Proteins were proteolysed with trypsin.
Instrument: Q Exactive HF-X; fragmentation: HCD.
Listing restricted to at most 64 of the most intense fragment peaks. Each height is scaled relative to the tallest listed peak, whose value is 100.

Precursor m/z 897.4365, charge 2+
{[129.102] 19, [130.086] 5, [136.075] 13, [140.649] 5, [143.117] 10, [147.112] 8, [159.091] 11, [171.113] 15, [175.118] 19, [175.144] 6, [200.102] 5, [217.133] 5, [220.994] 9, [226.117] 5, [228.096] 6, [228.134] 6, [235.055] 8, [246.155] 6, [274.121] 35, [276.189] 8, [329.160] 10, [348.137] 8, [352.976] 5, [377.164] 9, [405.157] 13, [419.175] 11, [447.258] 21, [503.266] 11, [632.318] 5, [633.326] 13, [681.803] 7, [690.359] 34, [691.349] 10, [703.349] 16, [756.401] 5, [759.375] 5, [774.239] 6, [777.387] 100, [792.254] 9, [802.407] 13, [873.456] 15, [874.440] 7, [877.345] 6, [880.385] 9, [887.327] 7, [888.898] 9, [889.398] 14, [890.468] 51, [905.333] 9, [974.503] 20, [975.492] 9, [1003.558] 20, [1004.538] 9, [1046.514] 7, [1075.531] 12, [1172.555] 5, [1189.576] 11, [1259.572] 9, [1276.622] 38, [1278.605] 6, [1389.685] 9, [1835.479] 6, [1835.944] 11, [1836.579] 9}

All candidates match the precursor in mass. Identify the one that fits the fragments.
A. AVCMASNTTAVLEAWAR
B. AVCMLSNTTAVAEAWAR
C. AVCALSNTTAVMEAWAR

B, namely AVCMLSNTTAVAEAWAR. b and y ions with a match: 8 for A, 14 for B and 6 for C.

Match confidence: 99%
Fragment ions:
175.118: y(1)
246.155: y(2)
503.266: y(4)
632.318: y(5)
703.349: y(6)
802.407: y(7)
873.456: y(8)
974.503: y(9)
1189.576: y(11)
1276.622: y(12)
1389.685: y(13)
171.113: b(2)
274.121: b(3)
405.157: b(4)
1172.555: y(11)-NH3
143.117: a(2)
377.164: a(4)
329.160: int(AWA)
348.137: int(CML)
159.091: immonium W